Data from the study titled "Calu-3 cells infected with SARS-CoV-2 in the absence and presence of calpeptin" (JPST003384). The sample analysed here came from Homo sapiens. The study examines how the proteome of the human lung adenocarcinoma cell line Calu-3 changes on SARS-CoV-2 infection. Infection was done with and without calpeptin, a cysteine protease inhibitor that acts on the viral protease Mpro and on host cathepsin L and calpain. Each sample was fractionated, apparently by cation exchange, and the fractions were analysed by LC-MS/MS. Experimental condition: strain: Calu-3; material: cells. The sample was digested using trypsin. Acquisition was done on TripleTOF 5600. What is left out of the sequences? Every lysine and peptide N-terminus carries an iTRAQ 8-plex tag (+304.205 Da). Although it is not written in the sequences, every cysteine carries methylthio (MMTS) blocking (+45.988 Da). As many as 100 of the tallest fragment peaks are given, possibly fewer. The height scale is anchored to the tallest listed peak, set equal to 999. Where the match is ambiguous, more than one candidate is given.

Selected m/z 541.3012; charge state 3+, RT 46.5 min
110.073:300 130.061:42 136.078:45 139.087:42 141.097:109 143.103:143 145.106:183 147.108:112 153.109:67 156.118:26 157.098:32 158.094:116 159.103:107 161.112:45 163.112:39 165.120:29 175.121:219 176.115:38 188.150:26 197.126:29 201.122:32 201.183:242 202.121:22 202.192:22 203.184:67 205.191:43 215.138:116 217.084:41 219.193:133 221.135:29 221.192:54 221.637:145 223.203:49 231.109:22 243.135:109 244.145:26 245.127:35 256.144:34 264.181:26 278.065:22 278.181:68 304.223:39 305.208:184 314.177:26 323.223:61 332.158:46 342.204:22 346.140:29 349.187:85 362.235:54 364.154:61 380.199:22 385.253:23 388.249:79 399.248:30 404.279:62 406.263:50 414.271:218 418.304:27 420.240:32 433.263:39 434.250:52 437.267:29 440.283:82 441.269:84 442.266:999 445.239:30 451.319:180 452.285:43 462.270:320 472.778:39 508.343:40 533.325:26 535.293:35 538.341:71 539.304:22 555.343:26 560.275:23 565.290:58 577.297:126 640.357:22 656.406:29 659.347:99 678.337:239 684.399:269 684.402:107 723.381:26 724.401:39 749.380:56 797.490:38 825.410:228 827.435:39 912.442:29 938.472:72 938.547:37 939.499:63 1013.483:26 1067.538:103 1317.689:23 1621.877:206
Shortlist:
1) HIEIFTDLSSR	near certain
Mods: only the fixed ones; Share of listed intensity explained: 53%; Backbone bonds with an ion: 9 of 10; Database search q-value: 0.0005; Protein's organism: Homo sapiens
Labelled peaks:
- 442.27: b1
- 462.27: y4
- 110.07: imm. H
- 684.40: b3
- 678.34: y6
- 825.41: y7
- 175.12: y1
- 414.27: a1
- 1621.88: precursor
- 221.64: b1++
- 577.30: y5
- 158.09: y1-NH3
- 215.14: int(IE-CO)
- 243.14: int(IE)
- 1067.54: y9
- 349.19: y3
- 278.18: b2++
- 364.15: int(FTD)
- 332.16: y3-NH3
- 217.08: int(TD)
- 472.78: b5++
- 724.40: b10++
- 797.49: b4
- 245.13: y2-NH3
- 535.29: precursor-H2O+++
- 201.12: int(LS)
- 445.24: y4-NH3
- 399.25: b4++
- 346.14: int(FTD-H2O)
- 656.41: a3
- 244.15: y2-H2O
- 560.28: y5-NH3